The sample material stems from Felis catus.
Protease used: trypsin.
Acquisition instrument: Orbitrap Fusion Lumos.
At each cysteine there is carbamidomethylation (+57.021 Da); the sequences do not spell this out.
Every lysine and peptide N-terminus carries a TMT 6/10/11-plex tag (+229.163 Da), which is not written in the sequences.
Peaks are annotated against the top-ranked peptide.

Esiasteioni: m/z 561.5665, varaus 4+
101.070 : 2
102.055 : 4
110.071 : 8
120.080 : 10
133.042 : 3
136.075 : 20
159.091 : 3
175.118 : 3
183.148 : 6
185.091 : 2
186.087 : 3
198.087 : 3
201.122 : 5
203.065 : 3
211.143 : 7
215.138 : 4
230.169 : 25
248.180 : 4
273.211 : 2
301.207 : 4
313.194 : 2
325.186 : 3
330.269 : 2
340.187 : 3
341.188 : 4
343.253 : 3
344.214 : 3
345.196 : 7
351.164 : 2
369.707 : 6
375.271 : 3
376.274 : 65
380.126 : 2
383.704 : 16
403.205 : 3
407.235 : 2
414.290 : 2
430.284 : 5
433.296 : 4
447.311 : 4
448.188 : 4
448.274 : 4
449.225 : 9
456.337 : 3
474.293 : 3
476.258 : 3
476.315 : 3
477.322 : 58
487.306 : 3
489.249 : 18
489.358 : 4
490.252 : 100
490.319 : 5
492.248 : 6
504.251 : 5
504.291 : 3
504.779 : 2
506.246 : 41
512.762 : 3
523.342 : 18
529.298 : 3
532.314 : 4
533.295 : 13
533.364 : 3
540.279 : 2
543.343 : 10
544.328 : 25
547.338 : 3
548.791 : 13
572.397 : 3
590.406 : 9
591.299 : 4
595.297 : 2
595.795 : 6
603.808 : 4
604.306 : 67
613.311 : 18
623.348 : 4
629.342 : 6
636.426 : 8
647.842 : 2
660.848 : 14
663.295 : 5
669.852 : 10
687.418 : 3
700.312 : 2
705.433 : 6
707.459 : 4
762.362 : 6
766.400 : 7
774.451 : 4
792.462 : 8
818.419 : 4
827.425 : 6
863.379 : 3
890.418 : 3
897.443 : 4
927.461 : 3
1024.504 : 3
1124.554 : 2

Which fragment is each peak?
376.274	y1+
477.322	y2+
590.406	y3+
705.433	y4+
792.462	y5+
345.196	b1+
629.342	b5+
766.400	b6+
383.704	b6++
897.443	b7+
449.225	b7++
506.246	b8++
613.311	b10++
669.852	b11++
827.425	b14++
572.397	y3-H2O+
687.418	y4-H2O+
344.214	y4-H2O++
774.451	y5-H2O+
604.306	b10-H2O++
660.848	b11-H2O++
818.419	b14-H2O++
201.122	int. LS
203.065	int. SD
215.138	int. IT
110.071	Imm-H
230.169	cleaved tag

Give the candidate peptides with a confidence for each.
{"N[Deamidated]GGLGHMNITLLSDLTK": "almost certain, 98%"}

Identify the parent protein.
Thioredoxin-dependent peroxide reductase, mitochondrial (PRDX3, A0ABI7WRS3), residues 151 to 167.

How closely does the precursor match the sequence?
Calculation gives m/z 561.5672, hence an error of -1.2 ppm.